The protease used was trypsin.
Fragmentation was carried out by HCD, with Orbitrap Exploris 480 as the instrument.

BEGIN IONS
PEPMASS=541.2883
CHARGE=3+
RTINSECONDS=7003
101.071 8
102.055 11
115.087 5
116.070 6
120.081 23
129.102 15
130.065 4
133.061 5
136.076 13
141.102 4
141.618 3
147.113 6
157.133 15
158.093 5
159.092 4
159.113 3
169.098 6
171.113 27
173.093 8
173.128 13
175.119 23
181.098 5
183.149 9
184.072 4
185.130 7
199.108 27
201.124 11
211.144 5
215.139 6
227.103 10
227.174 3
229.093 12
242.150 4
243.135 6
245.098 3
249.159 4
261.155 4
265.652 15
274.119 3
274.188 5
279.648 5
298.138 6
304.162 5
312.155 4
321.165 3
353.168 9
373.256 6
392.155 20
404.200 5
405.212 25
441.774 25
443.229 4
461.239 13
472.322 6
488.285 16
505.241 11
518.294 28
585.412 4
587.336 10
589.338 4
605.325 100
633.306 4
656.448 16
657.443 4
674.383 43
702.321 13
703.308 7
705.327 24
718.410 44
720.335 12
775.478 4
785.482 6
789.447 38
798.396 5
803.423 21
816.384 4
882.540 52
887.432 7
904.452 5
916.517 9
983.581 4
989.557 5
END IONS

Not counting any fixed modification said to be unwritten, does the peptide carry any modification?
No, none.

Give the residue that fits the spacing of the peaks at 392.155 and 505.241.
The separation is 113.086, consistent with leucine or isoleucine (L/I) at residue mass 113.084.

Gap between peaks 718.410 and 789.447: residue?
The difference is 71.037, which corresponds to alanine (A), residue mass 71.037.

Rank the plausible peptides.
NNYLQSLAISLTER [99%]

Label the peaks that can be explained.
101.071 → Imm-Q
102.055 → Imm-E
136.076 → Imm-Y
158.093 → y1-NH3
175.119 → y1
229.093 → b2
304.162 → y2
392.155 → b3
405.212 → y3
505.241 → b4
518.294 → y4
605.325 → y5
633.306 → b5
702.321 → b6-H2O
703.308 → b6-NH3
718.410 → y6
720.335 → b6
789.447 → y7
816.384 → b7-NH3
887.432 → b8-NH3
904.452 → b8
989.557 → y9

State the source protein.
Arginine inducible NAD-dependent glutamate dehydrogenase (gdhB, Q1MA37, Rhizobium johnstonii), residues 1199 to 1212; number of other genes with the same peptide: 17.

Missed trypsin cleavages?
It has none.

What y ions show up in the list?
y1, y2, y3, y4, y5, y6, y7 and y9.

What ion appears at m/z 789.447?
The identity of the m/z 789.447 peak is y7: the last 7 residues (AISLTER), charge 1+.